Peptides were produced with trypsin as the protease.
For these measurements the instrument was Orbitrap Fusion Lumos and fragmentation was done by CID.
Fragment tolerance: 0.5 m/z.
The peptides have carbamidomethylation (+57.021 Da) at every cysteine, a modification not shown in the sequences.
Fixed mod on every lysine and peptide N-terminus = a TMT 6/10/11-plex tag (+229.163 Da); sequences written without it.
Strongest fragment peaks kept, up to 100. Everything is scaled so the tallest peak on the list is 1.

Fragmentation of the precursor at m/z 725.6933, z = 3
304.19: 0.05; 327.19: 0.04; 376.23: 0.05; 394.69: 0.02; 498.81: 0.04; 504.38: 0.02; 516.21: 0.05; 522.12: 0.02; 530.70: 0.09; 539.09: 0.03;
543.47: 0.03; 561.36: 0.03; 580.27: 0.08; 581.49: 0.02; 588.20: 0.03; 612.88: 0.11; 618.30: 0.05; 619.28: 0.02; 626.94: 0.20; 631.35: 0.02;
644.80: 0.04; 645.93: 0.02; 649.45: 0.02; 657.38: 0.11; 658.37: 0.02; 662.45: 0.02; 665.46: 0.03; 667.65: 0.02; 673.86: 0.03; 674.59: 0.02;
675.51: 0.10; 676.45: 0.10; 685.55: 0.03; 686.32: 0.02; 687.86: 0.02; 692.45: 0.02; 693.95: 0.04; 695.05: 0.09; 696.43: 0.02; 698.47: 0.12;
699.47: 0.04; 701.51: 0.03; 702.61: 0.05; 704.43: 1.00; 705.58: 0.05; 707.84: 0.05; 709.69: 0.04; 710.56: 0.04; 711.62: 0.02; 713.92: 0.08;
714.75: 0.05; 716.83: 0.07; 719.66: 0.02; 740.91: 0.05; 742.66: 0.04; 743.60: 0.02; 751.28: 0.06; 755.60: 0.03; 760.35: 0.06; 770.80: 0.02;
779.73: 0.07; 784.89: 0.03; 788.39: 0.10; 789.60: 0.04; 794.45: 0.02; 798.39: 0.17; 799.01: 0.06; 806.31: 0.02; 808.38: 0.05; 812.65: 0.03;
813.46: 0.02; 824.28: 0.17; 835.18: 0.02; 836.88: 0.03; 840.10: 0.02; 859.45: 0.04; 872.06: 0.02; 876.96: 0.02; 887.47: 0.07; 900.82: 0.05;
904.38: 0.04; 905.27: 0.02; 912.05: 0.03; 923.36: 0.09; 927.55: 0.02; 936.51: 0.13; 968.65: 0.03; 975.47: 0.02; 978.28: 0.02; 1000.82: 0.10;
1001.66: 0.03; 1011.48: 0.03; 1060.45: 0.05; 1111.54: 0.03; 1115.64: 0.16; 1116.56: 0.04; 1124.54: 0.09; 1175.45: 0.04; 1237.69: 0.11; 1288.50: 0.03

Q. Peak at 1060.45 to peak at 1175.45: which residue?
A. The match is aspartate (D): gap 115.00, residue mass 115.03.

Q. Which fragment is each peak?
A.
  304.19 y2
  580.27 y4
  824.28 y6
  923.36 y7
  1060.45 y8
  530.70 y8^2
  1175.45 y9
  588.20 y9^2
  1288.50 y10
  644.80 y10^2
  543.47 b3
  657.38 b4
  788.39 b5
  887.47 b6
  1115.64 b8
  626.94 b9^2
  676.45 b10^2
  740.91 b11^2
  798.39 b12^2
  872.06 b13^2
  936.51 b14^2
  1000.82 b15^2
  658.37 b4 M+1
  1116.56 b8 M+1

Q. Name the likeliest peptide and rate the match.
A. SLINMVLDHVEDM[Oxidation]EER (confidence 99%)